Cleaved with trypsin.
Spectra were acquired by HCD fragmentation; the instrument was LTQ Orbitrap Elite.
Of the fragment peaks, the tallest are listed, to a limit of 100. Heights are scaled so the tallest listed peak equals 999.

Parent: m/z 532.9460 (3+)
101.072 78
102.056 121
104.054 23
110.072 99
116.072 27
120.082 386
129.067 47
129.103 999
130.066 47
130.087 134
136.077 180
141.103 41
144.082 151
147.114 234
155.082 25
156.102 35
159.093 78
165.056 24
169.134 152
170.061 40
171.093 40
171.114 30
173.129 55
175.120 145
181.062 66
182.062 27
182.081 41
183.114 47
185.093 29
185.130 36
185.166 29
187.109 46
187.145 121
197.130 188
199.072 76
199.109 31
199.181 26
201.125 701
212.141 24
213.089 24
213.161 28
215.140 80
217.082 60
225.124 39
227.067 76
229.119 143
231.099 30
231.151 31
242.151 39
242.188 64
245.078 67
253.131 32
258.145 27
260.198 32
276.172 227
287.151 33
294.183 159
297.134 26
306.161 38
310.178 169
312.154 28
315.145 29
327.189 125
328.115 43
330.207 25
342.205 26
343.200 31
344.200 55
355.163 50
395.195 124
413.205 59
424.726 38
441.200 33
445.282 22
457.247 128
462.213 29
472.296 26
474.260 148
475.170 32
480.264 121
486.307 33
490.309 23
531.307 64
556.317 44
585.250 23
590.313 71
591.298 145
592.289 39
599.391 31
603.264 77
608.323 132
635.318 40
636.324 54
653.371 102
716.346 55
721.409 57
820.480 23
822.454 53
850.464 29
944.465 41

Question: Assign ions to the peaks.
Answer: 182.081 is y1, 310.178 is y2, 457.247 is y3, 556.317 is y4, 653.371 is y5, 327.189 is y5++, 229.119 is b2, 342.205 is b3, 944.465 is b8, 201.125 is a2, 344.200 is int. PVF, 441.200 is int. EDPV, 472.296 is int. PVFK, 475.170 is int. TEED, 102.056 is E immonium, 120.082 is F immonium, 136.077 is Y immonium

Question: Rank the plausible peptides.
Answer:
  DLIKTEEDPVFKY (secure)
Probable second peptide in the scan: EDTIQWFK (2+), giving 147.114 is y1, 245.078 is b2, 294.183 is y2, 480.264 is y3, 608.323 is y4, 721.409 is y5, 822.454 is y6